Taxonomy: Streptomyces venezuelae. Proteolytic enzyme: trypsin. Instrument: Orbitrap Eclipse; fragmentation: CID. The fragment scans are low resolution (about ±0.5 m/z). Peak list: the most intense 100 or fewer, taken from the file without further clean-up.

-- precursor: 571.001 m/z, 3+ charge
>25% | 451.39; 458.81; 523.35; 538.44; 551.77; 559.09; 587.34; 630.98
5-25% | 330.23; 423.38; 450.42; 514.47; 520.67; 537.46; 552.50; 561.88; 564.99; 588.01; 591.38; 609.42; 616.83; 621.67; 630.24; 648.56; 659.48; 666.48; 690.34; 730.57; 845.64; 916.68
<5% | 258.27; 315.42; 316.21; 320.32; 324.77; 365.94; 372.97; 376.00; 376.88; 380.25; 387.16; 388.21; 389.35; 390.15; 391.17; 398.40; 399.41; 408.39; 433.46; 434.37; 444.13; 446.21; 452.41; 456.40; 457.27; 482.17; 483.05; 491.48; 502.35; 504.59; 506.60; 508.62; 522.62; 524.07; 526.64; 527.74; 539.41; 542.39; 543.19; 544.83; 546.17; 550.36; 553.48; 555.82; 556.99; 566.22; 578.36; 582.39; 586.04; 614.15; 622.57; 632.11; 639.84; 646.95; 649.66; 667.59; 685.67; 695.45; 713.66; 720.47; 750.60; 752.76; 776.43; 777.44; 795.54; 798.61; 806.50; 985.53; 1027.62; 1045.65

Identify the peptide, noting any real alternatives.
1. [TMTpro]-QLIADAEGASK[TMTpro] (prob. 0.99)

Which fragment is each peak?
- y5^2, 398.40
- b5^2, 423.38
- y1, 451.39
- y1+i, 452.41
- b6^2, 458.81
- y7^2, 491.48
- b7^2, 523.35
- y2, 538.44
- y2+i, 539.41
- b8^2, 551.77
- prec-H2O^3, 564.99
- b9^2, 587.34
- y3, 609.42
- b10^2, 630.98
- y4-H2O, 648.56
- y4-H2O+i, 649.66
- b3, 659.48
- y4, 666.48
- y4+i, 667.59
- b4, 730.57
- y5, 795.54
- b5, 845.64
- b6, 916.68
- b7, 1045.65